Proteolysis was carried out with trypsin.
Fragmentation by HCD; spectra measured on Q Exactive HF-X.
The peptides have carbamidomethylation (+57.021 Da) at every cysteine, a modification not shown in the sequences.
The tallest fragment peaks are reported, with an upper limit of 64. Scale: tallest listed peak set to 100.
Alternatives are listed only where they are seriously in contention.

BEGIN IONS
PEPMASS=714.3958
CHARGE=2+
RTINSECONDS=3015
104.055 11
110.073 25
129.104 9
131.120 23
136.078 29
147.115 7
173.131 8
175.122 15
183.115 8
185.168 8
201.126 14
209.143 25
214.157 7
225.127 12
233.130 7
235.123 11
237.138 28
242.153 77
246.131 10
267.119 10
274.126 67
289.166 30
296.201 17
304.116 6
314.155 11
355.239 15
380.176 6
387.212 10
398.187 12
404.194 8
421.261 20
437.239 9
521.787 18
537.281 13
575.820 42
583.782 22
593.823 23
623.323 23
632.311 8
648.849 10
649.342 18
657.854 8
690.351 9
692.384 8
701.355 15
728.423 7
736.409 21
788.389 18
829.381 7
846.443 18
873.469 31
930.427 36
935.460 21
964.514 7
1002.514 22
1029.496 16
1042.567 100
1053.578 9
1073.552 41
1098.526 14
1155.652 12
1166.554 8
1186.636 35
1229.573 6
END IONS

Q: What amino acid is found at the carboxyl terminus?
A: It is arginine (R).

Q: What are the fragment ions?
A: 110.073 is imm(H), 175.122 is y1, 214.157 is a2, 225.127 is b2-NH3, 242.153 is b2, 355.239 is b3, 421.261 is y3, 437.239 is y7^2, 537.281 is y9^2, 593.823 is y10^2, 623.323 is y5, 648.849 is y11-H2O^2, 649.342 is y11-NH3^2, 657.854 is y11^2, 692.384 is b6, 736.409 is y6, 873.469 is y7, 1002.514 is y8, 1073.552 is y9, 1186.636 is y10

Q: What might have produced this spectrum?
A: IQIAEHISDVFR
ID confidence: firm
Likely also present: VTMYFSPDDLNK, 2+, precursor 715.35. Ions: 147.115 is y1, 201.126 is b2, 701.355 is y6, 788.389 is y7, 935.460 is y8, 1098.526 is y9, 1229.573 is y10